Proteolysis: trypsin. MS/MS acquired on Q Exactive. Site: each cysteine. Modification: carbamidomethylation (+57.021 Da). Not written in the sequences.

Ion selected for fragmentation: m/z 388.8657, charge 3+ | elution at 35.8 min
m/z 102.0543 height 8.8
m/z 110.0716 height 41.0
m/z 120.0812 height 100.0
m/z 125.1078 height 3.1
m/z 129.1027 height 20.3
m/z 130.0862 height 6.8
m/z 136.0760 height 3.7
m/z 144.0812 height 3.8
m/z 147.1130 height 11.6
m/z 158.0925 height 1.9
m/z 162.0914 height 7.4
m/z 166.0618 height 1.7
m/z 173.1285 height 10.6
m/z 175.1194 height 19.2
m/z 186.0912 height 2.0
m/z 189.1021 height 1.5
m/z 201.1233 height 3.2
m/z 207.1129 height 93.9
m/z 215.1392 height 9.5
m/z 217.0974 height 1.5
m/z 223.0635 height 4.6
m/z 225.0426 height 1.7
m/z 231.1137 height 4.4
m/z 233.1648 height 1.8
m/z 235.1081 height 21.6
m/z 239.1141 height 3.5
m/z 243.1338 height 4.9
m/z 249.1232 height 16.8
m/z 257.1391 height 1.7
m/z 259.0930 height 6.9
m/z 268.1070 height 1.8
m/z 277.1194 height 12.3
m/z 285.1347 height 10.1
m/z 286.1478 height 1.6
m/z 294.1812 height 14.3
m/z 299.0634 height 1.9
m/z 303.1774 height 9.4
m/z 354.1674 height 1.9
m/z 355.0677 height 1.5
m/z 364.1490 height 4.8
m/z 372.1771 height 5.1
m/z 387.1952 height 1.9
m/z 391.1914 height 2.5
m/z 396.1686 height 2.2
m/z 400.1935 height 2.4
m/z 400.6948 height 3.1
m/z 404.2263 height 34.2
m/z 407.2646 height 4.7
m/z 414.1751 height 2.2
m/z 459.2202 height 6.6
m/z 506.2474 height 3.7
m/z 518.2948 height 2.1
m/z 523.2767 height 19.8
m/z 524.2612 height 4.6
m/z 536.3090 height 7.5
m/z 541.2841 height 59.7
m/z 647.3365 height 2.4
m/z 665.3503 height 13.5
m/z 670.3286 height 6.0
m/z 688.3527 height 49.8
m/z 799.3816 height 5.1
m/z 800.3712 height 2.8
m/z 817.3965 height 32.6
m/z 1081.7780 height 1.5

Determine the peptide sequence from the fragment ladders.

The precursor at m/z 388.8657, charge 3+, has a neutral mass of 1163.575 Da.

In the y series, reading runs from the C-terminus and begins at water plus a proton (19.018):
y1 175.1194: +156.1016 = R
y2 303.1774: +128.0580 = Q
y3 404.2263: +101.0489 = T
y4 541.2841: +137.0578 = H
y5 688.3527: +147.0686 = F
y6 817.3965: +129.0438 = E
Last y -> MH+ (whole peptide): 347.19 = a gap (residues unknown)

These singly charged ions give only part of the sequence: {347.19}EFHTQR.

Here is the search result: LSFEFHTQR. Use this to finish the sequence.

347.19: LSF, 347.185 by calculation
Calculated mass 1163.572 Da; observed 1163.575 Da.

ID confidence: 0.99
Marked peaks:
ion	m/z
y1 +R	175.1194
y2 +Q	303.1774
y3 +T	404.2263
y4 +H	541.2841
y5 +F	688.3527
y6 +E	817.3965
b2 +LS	201.1233
y1-17	158.0925
y2-17	286.1478
y3-17	387.1952
y4-18	523.2767
y4-17	524.2612
y6-18	799.3816
y6-17	800.3712
y6-18^2	400.1935
b4-18	459.2202
b6-18^2	372.1771
a2	173.1285
internal SF-28	207.1129
internal SF-18	217.0974
internal SF	235.1081
internal HT	239.1141
internal FE-28	249.1232
internal FH-28	257.1391
internal FE	277.1194
internal FH	285.1347
internal SFE	364.1490
internal EFH-18	396.1686
internal EFH	414.1751
imm E	102.0543
imm H	110.0716
imm F	120.0812